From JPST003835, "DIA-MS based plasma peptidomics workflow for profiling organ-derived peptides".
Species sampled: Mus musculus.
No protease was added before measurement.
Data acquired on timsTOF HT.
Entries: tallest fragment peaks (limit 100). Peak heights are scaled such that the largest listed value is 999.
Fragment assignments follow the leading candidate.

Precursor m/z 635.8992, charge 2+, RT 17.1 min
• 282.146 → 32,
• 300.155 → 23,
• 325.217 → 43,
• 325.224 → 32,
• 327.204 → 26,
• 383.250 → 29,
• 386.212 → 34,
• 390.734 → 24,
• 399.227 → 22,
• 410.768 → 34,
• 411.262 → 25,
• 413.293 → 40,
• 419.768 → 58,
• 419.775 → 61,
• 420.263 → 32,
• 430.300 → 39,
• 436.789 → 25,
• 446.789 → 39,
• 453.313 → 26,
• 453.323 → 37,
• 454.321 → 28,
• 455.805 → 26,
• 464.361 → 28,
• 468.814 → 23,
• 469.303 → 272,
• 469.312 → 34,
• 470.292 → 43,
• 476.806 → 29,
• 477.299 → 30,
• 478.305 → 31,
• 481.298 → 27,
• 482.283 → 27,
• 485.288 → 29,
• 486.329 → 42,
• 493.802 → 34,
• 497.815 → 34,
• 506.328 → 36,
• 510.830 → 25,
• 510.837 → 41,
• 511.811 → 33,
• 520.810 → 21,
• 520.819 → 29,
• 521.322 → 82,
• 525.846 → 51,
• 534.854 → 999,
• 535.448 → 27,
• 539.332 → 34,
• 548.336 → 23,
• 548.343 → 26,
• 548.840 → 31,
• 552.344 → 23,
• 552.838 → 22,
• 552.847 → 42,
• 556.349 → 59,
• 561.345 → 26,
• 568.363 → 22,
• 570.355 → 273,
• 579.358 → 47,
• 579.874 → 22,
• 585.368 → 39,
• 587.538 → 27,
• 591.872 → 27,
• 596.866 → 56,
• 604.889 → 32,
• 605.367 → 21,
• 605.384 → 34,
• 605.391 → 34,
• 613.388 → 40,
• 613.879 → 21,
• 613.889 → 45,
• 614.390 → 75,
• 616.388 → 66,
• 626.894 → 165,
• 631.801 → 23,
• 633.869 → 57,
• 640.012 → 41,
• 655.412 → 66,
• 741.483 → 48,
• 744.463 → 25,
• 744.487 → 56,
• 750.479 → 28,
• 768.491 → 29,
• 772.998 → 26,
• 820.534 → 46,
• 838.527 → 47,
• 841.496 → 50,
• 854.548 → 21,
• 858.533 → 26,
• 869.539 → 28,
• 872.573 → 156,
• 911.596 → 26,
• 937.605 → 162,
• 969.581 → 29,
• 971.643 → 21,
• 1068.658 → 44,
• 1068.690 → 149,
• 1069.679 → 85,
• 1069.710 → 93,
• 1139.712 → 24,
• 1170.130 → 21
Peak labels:
282.146: b3-H2O
300.155: b3
325.224: PVK internal
399.227: b4
430.300: y4
436.789: y7²⁺
453.323: PVKK internal
485.288: b8²⁺
486.329: y8²⁺
511.811: b9-H2O²⁺
520.819: b9²⁺
534.854: y9²⁺
561.345: b10-H2O²⁺
570.355: b10²⁺
585.368: y10²⁺
616.388: y5
626.894: parent-H2O²⁺
655.412: b6
744.487: y6
841.496: b7
872.573: y7
969.581: b8
971.643: y8
1068.690: y9
1139.712: b10
Match: TTPVKKWKAVL
Certainty: 99%
Also possible: none in contention
Modified residues: none; Error: +2.3 ppm; Share of listed intensity explained: 45%; Cleavages seen: 10 of 10; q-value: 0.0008